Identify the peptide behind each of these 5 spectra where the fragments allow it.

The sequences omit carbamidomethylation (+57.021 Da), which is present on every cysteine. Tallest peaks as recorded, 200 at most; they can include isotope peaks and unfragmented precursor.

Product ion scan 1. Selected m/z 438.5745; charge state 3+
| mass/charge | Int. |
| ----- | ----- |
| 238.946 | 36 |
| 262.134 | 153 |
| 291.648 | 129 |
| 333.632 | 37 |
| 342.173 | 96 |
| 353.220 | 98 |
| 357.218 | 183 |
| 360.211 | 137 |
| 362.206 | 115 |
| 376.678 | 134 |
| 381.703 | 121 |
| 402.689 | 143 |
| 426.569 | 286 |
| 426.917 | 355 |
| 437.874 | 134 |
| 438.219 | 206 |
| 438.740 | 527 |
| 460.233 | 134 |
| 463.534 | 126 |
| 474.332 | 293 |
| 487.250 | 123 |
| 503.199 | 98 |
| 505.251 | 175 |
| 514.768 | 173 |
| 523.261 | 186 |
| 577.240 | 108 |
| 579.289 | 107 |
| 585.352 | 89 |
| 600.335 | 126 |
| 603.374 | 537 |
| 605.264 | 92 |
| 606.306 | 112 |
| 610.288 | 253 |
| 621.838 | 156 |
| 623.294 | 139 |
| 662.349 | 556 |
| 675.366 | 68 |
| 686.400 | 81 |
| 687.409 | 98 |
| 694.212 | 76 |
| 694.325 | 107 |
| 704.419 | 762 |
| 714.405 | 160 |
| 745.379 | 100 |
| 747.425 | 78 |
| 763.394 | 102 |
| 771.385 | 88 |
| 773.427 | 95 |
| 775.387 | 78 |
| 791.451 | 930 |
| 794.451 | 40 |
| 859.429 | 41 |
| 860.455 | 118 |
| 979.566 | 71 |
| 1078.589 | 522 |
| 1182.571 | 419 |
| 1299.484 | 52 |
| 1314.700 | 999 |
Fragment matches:
474.332 → y3 +K[+86.0368]IK
603.374 → y4 +E
704.419 → y5 +T
791.451 → y6 +S
621.838 → y10(2+)
523.261 → b5
262.134 → b5(2+)
610.288 → b6 +S
686.400 → y5-18
505.251 → b5-18
Suggested sequence: AQHSVSTEK[+86.0368]IK (prob. 0.85)
Precursor mass error: +2.3 ppm; Intensity explained: 31%; Protein: 14 kDa phosphohistidine phosphatase (Phpt1, Q9DAK9)

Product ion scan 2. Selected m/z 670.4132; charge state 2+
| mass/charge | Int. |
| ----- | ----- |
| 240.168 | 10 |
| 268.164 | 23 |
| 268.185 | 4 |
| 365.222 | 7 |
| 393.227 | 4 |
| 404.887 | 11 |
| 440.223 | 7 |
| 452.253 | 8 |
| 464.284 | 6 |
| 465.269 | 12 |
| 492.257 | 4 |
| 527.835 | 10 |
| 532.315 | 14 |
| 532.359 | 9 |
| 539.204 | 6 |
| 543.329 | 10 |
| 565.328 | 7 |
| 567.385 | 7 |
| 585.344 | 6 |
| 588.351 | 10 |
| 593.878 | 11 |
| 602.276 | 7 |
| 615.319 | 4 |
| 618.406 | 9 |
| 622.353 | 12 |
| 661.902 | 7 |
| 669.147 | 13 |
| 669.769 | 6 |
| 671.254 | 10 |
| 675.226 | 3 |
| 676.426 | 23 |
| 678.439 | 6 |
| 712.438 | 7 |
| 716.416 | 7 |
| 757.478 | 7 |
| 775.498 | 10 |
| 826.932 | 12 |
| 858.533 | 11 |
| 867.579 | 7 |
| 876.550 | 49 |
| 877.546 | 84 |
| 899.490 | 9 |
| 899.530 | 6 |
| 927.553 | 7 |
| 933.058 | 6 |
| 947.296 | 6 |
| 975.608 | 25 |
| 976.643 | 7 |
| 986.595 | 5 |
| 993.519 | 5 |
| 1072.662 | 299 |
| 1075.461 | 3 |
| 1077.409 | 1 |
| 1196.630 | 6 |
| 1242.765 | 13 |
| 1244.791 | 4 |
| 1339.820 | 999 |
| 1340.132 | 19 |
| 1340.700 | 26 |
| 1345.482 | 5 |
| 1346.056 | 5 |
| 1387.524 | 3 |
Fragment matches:
676.426 → y5
775.498 → y6 +V
876.550 → y7 +T
975.608 → y8 +V
1072.662 → y9 +P
1242.765 → y11 +GL
268.164 → b3 +PGL
365.222 → b4 +P
464.284 → b5 +V
565.328 → b6 +T
757.478 → y6-18
858.533 → y7-18
527.835 → y9-18(2+)
532.315 → b10-17(2+)
588.351 → b11-18(2+)
240.168 → a3
661.902 → parent-17(2+)
1339.820 → parent
Suggested sequence: PGLPVTVK[+86.0368]TTLK (prob. 0.35)

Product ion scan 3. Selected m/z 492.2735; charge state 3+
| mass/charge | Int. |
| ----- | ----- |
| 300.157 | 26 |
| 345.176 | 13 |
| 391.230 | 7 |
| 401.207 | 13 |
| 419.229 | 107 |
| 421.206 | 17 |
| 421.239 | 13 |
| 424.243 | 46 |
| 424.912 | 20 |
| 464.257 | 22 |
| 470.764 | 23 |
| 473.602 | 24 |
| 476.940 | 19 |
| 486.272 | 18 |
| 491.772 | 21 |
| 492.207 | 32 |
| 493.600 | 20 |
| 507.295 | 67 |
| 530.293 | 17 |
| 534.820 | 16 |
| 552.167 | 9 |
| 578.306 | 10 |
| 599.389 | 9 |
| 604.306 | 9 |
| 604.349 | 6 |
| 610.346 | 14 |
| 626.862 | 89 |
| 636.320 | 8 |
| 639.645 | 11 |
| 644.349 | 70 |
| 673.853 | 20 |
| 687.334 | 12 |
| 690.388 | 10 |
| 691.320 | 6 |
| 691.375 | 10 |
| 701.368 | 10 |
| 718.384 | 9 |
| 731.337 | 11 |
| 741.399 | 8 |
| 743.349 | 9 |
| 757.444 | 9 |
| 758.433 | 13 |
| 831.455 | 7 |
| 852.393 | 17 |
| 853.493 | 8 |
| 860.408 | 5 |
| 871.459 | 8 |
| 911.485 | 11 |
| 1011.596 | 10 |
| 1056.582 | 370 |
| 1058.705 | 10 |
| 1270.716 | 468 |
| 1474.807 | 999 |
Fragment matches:
507.295 → y4
644.349 → y5 +H
757.444 → y6 +I
1056.582 → y9 +GEL
1270.716 → y10 +K[+86.0368]
424.243 → y10(3+)
419.229 → b3 +GFK[+86.0368]
718.384 → b6 +GEL
831.455 → b7 +I
853.493 → y7-17
626.862 → y10-18(2+)
391.230 → a3
486.272 → parent-18(3+)
1474.807 → parent
300.157 → int. GEL
Suggested sequence: GFK[+86.0368]GELIHVFNK (prob. 0.40)

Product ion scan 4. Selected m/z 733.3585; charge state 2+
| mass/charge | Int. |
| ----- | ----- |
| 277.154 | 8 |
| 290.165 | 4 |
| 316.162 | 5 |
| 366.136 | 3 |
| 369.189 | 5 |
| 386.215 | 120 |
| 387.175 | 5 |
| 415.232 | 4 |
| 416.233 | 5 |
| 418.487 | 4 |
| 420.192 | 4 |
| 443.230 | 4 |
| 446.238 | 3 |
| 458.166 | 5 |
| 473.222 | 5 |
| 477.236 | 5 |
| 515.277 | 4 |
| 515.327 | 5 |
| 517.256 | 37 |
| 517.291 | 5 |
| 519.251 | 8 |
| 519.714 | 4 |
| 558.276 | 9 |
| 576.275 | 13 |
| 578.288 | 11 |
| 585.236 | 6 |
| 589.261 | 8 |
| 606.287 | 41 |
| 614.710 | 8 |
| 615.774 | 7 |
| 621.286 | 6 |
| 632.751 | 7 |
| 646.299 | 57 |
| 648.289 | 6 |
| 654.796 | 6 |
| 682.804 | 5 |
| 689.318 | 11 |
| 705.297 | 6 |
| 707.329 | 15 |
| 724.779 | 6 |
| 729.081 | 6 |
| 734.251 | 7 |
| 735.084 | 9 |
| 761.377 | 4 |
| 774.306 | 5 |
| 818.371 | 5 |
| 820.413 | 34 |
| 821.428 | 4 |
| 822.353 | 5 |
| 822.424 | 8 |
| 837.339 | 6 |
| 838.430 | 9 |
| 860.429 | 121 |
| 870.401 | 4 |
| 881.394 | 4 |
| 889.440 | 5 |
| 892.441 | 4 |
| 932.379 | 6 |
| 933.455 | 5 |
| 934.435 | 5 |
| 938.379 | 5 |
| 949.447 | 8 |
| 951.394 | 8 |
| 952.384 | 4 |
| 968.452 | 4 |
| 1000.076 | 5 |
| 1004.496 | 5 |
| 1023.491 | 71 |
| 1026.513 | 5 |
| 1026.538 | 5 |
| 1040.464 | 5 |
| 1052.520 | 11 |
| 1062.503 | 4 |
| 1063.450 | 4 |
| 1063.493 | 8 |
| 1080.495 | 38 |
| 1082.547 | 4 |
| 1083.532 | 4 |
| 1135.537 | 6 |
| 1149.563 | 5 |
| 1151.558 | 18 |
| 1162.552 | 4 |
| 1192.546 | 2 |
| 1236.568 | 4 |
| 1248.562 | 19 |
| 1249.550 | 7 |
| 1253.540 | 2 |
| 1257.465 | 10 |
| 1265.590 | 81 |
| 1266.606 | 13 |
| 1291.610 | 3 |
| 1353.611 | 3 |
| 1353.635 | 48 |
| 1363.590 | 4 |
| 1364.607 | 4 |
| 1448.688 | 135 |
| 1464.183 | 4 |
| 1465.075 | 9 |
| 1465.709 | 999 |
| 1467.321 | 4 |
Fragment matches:
386.215 → y4
517.256 → y5 +M
646.299 → y6 +E
860.429 → y7 +K[+86.0368]
1023.491 → y8 +Y
1151.558 → y9 +Q
576.275 → y9(2+)
1265.590 → y10 +N
443.230 → b4
606.287 → b5 +Y
820.413 → b6 +K[+86.0368]
949.447 → b7 +E
1080.495 → b8 +M
1291.610 → b11 +PGG
369.189 → y4-17
1248.562 → y10-17
589.261 → b5-17
1062.503 → b8-18
1063.493 → b8-17
415.232 → a4
1465.709 → parent
Suggested sequence: ISNQYK[+86.0368]EMPGGR (prob. 0.90)
Precursor mass error: -0.5 ppm; Intensity explained: 73%; Protein: Dipeptidyl peptidase 4 (Dpp4, P28843)

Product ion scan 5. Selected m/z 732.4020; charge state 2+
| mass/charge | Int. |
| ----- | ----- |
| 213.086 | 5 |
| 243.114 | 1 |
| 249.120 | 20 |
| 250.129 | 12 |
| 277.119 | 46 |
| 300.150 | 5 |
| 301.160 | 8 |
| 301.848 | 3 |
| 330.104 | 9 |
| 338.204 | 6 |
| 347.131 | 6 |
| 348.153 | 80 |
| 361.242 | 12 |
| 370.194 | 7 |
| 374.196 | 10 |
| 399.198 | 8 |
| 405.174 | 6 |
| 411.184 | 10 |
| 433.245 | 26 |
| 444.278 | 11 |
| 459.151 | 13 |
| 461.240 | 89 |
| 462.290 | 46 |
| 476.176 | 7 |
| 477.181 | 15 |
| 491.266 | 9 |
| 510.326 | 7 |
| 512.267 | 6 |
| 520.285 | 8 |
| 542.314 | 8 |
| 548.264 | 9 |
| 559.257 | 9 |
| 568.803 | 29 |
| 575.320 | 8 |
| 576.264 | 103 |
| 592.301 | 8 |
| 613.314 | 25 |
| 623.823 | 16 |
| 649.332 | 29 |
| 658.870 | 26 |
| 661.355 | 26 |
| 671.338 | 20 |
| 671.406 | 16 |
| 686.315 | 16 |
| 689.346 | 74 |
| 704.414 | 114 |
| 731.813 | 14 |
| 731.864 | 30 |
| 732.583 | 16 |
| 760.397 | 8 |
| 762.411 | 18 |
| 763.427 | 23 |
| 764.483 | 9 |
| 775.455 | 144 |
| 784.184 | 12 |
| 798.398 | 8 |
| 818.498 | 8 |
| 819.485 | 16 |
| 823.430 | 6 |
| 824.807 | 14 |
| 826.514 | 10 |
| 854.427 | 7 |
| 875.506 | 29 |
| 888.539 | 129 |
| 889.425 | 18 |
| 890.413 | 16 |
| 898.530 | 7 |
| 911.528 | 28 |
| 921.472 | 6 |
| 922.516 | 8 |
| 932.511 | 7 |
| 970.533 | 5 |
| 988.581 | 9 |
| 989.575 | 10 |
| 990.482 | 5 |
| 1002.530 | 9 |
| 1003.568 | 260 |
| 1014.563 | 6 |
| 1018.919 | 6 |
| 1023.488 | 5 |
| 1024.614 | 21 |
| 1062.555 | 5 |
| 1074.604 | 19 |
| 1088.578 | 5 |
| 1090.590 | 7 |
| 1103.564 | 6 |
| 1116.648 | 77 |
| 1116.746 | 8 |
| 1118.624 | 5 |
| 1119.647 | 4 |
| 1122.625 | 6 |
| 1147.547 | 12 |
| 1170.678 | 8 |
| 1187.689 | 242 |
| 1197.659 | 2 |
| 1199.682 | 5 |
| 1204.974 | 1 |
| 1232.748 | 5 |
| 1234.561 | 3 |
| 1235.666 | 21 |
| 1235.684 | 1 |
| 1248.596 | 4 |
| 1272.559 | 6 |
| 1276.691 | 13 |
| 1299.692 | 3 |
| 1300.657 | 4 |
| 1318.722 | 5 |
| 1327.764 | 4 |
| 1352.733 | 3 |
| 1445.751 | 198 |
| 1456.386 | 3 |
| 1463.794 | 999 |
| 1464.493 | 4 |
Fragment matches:
361.242 → y2 +K[+86.0368]K
462.290 → y3 +T
704.414 → y5 +EL
775.455 → y6 +A
888.539 → y7 +L
1003.568 → y8 +D
1116.648 → y9 +L
1187.689 → y10 +A
658.870 → y11(2+) +E
277.119 → b2 +FE
348.153 → b3 +A
461.240 → b4 +L
576.264 → b5 +D
689.346 → b6 +L
760.397 → b7 +A
889.425 → b8 +E
1002.530 → b9 +L
1103.564 → b10 +T
444.278 → y3-18
1170.678 → y10-17
671.338 → b6-18
1299.692 → b11-18
1300.657 → b11-17
249.120 → a2
433.245 → a4
661.355 → a6
1463.794 → parent
Suggested sequence: FEALDLAELTK[+86.0368]K (prob. 0.90)
Precursor mass error: -1.7 ppm; Intensity explained: 71%; Protein: FUN14 domain-containing protein 2 (Fundc2, Q9D6K8)

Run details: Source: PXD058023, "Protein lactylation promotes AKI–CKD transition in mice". Source species: Mus musculus. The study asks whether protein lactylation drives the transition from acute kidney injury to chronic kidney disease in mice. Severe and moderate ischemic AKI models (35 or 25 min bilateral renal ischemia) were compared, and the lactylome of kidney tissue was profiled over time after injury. Enzyme used for proteolysis: trypsin. Mass spectrometer: timsTOF Pro. The software merged each recognised isotope cluster into one peak at charge 1.